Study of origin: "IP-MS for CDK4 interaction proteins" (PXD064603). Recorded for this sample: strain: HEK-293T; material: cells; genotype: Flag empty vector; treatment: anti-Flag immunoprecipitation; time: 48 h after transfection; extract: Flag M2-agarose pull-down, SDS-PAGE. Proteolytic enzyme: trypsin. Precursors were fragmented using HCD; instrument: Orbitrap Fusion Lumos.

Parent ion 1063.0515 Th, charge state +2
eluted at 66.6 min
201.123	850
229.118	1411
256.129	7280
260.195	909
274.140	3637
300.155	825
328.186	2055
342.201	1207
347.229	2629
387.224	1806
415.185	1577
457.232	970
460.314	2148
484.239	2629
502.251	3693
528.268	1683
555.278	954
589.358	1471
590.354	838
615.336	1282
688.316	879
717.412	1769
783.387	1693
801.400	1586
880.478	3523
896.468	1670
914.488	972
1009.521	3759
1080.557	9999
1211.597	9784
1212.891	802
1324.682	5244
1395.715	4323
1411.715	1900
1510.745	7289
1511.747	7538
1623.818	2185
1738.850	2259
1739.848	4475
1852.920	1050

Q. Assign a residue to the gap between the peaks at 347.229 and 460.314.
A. The gap is 113.085, which matches leucine or isoleucine (L/I), residue mass 113.084.

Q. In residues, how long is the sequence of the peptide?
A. Number of residues: 19.

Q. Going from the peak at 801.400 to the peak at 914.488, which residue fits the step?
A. gap=113.088; residue=leucine or isoleucine (L/I); residue mass=113.084

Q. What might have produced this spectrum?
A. SSVLDIDALMAEYQELSLK
Conf.: 0.90
Other possibilities: none in contention

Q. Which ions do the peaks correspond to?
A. 201.123 -> LS internal, 229.118 -> LD internal, 256.129 -> b3-H2O, 260.195 -> y2, 274.140 -> b3, 300.155 -> IDA internal, 328.186 -> VLD internal, 342.201 -> LDI internal, 347.229 -> y3, 387.224 -> b4, 415.185 -> DIDA internal, 457.232 -> LDID internal, 460.314 -> y4, 484.239 -> b5-H2O, 502.251 -> b5, 589.358 -> y5, 615.336 -> b6, 717.412 -> y6, 783.387 -> b8-H2O, 801.400 -> b8, 880.478 -> y7, 896.468 -> b9-H2O, 914.488 -> b9, 1009.521 -> y8, 1080.557 -> y9, 1211.597 -> y10, 1324.682 -> y11, 1395.715 -> y12, 1510.745 -> y13, 1511.747 -> y13 isotope, 1623.818 -> y14, 1738.850 -> y15, 1739.848 -> y15 isotope

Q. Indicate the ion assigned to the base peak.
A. What appears at m/z 1080.557 is y9, namely the last 9 residues (AEYQELSLK), charge 1+.

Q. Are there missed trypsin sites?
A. Count: 0.

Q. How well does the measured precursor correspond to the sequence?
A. Theory gives m/z 1063.0403; the error is then +10.5 ppm.

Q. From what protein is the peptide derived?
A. Uncharacterized protein KIAA1671 (KIAA1671, Q9BY89), residues 1196 to 1214.